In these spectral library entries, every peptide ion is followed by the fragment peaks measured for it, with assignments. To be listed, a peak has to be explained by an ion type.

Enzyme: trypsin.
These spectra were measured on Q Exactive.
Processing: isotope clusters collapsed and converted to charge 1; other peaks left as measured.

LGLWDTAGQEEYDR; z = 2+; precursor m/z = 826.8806
136.075; 8 = immonium Y / 143.118; 5 = a2 / 145.097; 3 = int. TA-CO / 158.092; 3 = y1-NH3 / 159.091; 100 = immonium W
171.112; 16 = b2 / 173.092; 2 = int. TA / 175.118; 33 = y1 / 186.087; 4 = int. GQ / 199.071; 2 = int. DT-H2O
217.081; 2 = int. DT / 259.091; 2 = int. EE / 284.196; 15 = b3 / 290.146; 4 = y2 / 300.170; 10 = int. LW
302.113; 16 = int. WD / 357.191; 4 = int. GLW / 385.148; 3 = int. WDT-H2O / 403.158; 6 = int. WDT / 415.195; 5 = int. LWD
442.277; 6 = a4 / 453.207; 11 = y3 / 470.275; 10 = b4 / 472.218; 3 = int. GLWD / 525.727; 2 = y9-H2O^2
582.250; 10 = y4 / 585.298; 5 = b5 / 711.287; 13 = y5 / 822.316; 2 = y6-NH3 / 839.342; 6 = y6
896.369; 59 = y7 / 967.406; 39 = y8 / 1050.440; 2 = y9-H2O / 1068.451; 45 = y9 / 1165.468; 3 = y10-H2O
1183.478; 47 = y10 / 1369.548; 9 = y11
Estimated confidence: near certain